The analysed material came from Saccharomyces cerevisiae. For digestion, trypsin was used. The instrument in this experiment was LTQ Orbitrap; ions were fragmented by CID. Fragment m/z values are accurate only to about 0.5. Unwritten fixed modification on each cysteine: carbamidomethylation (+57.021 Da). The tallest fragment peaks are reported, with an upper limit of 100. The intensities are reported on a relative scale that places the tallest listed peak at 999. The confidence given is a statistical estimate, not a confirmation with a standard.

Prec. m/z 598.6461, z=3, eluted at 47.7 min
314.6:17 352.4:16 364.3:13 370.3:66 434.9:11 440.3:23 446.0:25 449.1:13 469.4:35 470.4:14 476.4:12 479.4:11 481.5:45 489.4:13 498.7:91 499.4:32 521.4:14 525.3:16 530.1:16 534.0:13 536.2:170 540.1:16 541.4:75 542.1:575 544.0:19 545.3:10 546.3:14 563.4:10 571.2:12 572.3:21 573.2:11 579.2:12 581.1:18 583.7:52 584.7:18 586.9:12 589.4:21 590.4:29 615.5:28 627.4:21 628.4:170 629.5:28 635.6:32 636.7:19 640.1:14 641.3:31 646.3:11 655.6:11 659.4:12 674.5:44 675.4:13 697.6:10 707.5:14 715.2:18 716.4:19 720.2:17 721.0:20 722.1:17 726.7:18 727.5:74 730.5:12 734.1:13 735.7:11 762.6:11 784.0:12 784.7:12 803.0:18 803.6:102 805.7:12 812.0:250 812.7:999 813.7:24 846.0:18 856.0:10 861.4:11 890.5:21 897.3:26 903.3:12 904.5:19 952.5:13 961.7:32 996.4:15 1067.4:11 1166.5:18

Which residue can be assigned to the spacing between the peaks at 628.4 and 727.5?
The distance between the peaks is 99.1, which fits the residue mass of valine (V), 99.1.

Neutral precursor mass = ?
Applying (m/z − 1.00728) × 3 yields 1792.916 Da.

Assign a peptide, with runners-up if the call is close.
AVPIYATTSYVFENSK(+4) (prob. 99%)

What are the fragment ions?
481.5 is y4 | 628.4 is y5 | 727.5 is y6 | 890.5 is y7 | 446.0 is y7^2 | 590.4 is y10^2 | 812.7 is y14^2 | 615.5 is b6 | 803.6 is y14-H2O^2 | 629.5 is y5 13C

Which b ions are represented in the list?
b6.

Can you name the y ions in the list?
y4, y5, y6, y7, y10 and y14.

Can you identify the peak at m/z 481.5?
The ion observed at m/z 481.5 is y4. It represents the last 4 residues (ENSK), charge 1+.

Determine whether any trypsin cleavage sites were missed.
Zero.